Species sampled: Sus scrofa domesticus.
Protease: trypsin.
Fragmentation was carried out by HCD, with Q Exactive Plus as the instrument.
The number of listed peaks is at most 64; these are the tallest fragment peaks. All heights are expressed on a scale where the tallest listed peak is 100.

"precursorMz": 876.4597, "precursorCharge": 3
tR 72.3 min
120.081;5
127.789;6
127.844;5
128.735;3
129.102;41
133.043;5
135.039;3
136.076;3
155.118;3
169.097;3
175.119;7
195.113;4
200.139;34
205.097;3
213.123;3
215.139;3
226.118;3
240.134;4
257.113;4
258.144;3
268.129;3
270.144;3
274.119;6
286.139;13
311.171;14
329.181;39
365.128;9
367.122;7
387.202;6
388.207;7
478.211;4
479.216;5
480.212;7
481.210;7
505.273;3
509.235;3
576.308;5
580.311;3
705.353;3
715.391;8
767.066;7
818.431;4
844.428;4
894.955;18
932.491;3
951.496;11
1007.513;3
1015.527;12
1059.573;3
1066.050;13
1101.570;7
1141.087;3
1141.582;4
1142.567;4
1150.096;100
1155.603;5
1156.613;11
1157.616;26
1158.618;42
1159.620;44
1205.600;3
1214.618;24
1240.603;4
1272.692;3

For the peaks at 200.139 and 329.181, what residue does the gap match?
A gap of 129.042 fits glutamate (E), residue mass 129.043.

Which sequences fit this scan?
AKEPATQITEEVRDQLLEASAATR
ID confidence: very high, 99%

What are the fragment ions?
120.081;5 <?>
127.789;6 <?>
127.844;5 <?>
128.735;3 <?>
129.102;41 <?>
133.043;5 <?>
135.039;3 <?>
136.076;3 <?>
155.118;3 <?>
169.097;3 <PA internal>
175.119;7 <y1+>
195.113;4 <?>
200.139;34 <b2+>
205.097;3 <?>
213.123;3 <?>
215.139;3 <IT internal>
226.118;3 <?>
240.134;4 <b5-H2O++>
257.113;4 <?>
258.144;3 <KE internal>
268.129;3 <?>
270.144;3 <PAT internal>
274.119;6 <?>
286.139;13 <?>
311.171;14 <b3-H2O+>
329.181;39 <b3+>
365.128;9 <?>
367.122;7 <?>
387.202;6 <?>
388.207;7 <?>
478.211;4 <?>
479.216;5 <?>
480.212;7 <?>
481.210;7 <?>
505.273;3 <y5+>
509.235;3 <?>
576.308;5 <y6+>
580.311;3 <b6-H2O+>
705.353;3 <y7+>
715.391;8 <y13++>
767.066;7 <y21+++>
818.431;4 <y8+>
844.428;4 <y15++>
894.955;18 <y16++>
932.491;3 <?>
951.496;11 <y17++>
1007.513;3 <?>
1015.527;12 <y18++>
1059.573;3 <y10+>
1066.050;13 <y19++>
1101.570;7 <y20++>
1141.087;3 <b21++>
1141.582;4 <y21-NH3++>
1142.567;4 <?>
1150.096;100 <y21++>
1155.603;5 <?>
1156.613;11 <?>
1157.616;26 <?>
1158.618;42 <?>
1159.620;44 <?>
1205.600;3 <?>
1214.618;24 <y22++>
1240.603;4 <?>
1272.692;3 <?>